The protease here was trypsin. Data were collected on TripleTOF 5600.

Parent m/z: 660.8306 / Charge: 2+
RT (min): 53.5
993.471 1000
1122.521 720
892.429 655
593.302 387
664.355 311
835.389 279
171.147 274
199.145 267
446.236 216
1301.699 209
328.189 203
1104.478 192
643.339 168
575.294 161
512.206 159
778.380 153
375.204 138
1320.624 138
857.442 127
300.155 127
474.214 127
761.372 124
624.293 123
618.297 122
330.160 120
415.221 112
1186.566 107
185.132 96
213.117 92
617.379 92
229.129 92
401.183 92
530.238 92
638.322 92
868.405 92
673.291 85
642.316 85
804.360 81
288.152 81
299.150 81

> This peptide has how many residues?
The peptide has 13 residues.

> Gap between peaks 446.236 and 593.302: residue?
The step is 147.066; phenylalanine (F) has residue mass 147.068 and matches it.

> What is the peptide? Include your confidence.
VVETGGNAFAAER (0.99)

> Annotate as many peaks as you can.
y10 at 993.471, y11 at 1122.521, y9 at 892.429, y5 at 593.302, y8 at 835.389, a2 at 171.147, b2 at 199.145, y4 at 446.236, b3 at 328.189, y5-H2O at 575.294, y7 at 778.380, y3 at 375.204, y7-NH3 at 761.372

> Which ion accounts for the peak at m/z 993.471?
m/z 993.471 represents y10, namely the last 10 residues (TGGNAFAAER), charge 1+.

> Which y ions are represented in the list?
y3, y4, y5, y7, y8, y9, y10 and y11.

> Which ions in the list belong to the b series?
b2 and b3.

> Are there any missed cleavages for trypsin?
Count: 0.